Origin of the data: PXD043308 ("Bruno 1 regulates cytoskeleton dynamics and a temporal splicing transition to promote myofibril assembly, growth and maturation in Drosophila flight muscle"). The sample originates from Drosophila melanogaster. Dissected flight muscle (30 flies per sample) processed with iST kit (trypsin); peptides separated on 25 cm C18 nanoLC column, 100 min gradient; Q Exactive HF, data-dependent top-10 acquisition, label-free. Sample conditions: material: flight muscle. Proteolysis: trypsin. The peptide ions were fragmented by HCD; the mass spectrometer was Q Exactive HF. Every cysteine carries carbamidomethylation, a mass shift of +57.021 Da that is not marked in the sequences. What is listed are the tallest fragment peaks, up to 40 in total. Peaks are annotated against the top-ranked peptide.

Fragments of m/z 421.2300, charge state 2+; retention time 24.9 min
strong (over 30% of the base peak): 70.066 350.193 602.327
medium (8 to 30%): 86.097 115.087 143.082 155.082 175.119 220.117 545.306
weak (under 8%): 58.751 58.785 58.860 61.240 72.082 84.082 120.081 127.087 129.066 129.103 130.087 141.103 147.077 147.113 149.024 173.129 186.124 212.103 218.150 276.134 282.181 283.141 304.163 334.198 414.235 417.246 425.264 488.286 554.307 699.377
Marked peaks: 175.119 y1 +R | 304.163 y2 +E | 417.246 y3 +I | 488.286 y4 +A | 545.306 y5 +G | 602.327 y6 +G | 699.377 y7 +P | 350.193 y7++ | 143.082 b2 +AA | 115.087 a2 | 127.087 PG-CO internal | 129.066 GA internal | 155.082 PG internal | 212.103 PGG internal | 283.141 APGG internal | 70.066 P immonium | 86.097 L/I immonium
Candidate: AAPGGAIER - very high, 99%
PTMs: none; Formula: C35H60N12O12; Intensity explained: 78%; Cleavages seen: 7 of 8; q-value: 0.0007; Source protein: ATP synthase subunit b, mitochondrial (ATPsynB, Q94516); Species: Drosophila melanogaster